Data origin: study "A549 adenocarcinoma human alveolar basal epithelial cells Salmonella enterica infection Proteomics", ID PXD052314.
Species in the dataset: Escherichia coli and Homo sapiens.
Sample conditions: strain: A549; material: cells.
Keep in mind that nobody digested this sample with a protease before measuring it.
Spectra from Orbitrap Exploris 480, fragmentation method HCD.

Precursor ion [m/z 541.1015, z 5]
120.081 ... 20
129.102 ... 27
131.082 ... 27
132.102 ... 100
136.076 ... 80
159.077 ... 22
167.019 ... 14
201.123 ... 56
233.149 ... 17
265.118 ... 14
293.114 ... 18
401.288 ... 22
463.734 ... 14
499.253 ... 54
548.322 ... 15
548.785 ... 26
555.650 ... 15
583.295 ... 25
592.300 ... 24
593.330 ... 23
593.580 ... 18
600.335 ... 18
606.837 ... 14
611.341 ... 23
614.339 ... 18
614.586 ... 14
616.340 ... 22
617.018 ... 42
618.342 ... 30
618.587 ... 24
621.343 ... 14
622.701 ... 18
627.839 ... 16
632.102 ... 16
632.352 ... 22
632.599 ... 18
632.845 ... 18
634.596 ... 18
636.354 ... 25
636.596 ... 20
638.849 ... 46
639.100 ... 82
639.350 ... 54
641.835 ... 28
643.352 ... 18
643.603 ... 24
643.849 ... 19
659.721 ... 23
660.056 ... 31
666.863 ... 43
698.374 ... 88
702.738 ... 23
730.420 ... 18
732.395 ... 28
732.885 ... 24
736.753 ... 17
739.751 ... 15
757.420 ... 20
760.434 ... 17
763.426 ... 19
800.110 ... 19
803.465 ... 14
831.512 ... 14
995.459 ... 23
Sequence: SRRHPEYAVSVLLRLAKEYEATL
Chance of being right: 99%
Modified residues: none | Mass error: -0.0 ppm | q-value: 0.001 | Protein match: Albumin (ALB, P02769) | Protein positions: 358-380 | Protein's organism: Bos taurus | Observed mass: 2700.471 Da
Fragment ions: 132.102 -> y1 +L, 233.149 -> y2 +T, 803.465 -> y14++, 463.734 -> b7++, 499.253 -> b8++ +A, 548.785 -> b9++ +V, 592.300 -> b10++ +S, 641.835 -> b11++ +V, 698.374 -> b12++ +L, 555.650 -> b14+++ +LR, 617.018 -> b16+++ +LA, 659.721 -> b17+++ +K, 702.738 -> b18+++ +E, 800.110 -> b20+++ +YE, 616.340 -> b5-H2O, 583.295 -> b10-H2O++, 136.076 -> immonium Y, 660.056 -> b17+++ M+1